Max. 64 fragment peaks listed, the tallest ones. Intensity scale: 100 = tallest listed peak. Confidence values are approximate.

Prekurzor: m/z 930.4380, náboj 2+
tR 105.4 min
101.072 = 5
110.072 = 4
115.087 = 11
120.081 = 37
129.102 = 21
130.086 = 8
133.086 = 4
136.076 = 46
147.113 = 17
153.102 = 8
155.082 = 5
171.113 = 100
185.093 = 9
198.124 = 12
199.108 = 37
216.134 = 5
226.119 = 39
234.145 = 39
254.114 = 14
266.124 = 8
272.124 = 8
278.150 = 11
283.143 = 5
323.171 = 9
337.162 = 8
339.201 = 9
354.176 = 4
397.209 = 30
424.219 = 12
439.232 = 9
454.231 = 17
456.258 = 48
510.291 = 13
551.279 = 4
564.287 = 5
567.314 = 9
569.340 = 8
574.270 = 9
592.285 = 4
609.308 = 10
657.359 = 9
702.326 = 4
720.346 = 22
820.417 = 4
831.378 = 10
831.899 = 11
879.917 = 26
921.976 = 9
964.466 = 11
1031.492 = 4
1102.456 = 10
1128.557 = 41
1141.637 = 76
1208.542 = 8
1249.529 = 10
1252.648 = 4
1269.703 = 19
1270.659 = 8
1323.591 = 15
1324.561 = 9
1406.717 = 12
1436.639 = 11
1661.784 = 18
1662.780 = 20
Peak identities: y(1) (147.11) | y(2) (234.15) | y(3) (397.21) | y(4) (510.29) | y(5) (657.36) | y(6) (820.42) | y(8) (964.47) | y(10) (1208.54) | y(11) (1323.59) | y(12) (1436.64) | y(14) (1661.78) | y(14) 2+ (831.38) | y(15) 2+ (879.92) | b(2) (199.11) | b(4) (424.22) | y(1)-H2O (129.10) | y(1)-NH3 (130.09) | y(2)-H2O (216.13) | b(3)-H2O (278.15) | a(2) (171.11) | int(PQ-CO) (198.12) | int(PQ) (226.12) | int(PPQ) (323.17) | int(PQL) (339.20) | int(PQLD) (454.23) | int(PPQLD) (551.28) | imm(Q) (101.07) | imm(F) (120.08) | imm(Y) (136.08) | y(14) iso1 (1662.78)
Best hit: TPPQLDEDGSYFLYSK
Confidence: confident, 99%
PTMs: none
Chemical formula: C85H122N18O29
Calculated mass: 1858.8625 Da
Matched intensity: 58%
Neutral mass: 1858.861 Da
Peptide ends: one end was not made by the enzyme

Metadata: The sample was taken from Canis lupus familiaris. Recorded for this sample: material: serum; extract: SCX elution 100 mM NH4HCO3. Proteolytic enzyme: trypsin. Spectra from Q Exactive.